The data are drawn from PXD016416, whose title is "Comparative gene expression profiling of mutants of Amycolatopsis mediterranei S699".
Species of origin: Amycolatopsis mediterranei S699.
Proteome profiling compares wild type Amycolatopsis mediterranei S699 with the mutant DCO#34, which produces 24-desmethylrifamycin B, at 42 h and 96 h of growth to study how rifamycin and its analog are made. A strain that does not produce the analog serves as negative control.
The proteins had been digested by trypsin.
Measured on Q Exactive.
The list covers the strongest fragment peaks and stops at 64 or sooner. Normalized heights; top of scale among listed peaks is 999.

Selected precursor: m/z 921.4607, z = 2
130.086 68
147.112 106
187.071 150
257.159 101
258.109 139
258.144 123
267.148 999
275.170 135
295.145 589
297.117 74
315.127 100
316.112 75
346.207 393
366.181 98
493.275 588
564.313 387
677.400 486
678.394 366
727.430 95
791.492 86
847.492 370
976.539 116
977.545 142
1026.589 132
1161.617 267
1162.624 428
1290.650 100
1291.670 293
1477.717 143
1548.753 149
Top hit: FFAGEEGQEGILAFAQK
Reliability: 0.99
Modified residues: none
Intensity explained: 77%
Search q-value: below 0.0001
From protein: Enoyl-CoA hydratase (RAM_34200, A0A9R0UC17)
Position in protein: 230-246
Species: Amycolatopsis mediterranei
Precursor neutral mass: 1840.907 Da
Order not shown by the fragments: G4-E5, G7-Q8, G10-I11
Peak identities: 130.086 (y1-NH3) | 147.112 (y1) | 187.071 (int(GE)) | 257.159 (y2-H2O) | 258.109 (int(QE)) | 258.144 (y2-NH3) | 267.148 (a2) | 275.170 (y2) | 295.145 (b2) | 297.117 (int(EGQ-H2O)) | 315.127 (int(EGQ)) | 316.112 (int(GEE)) | 346.207 (y3) | 366.181 (b3) | 493.275 (y4) | 564.313 (y5) | 677.400 (y6) | 847.492 (y8) | 976.539 (y9) | 977.545 (y9 iso1) | 1161.617 (y11) | 1290.650 (y12)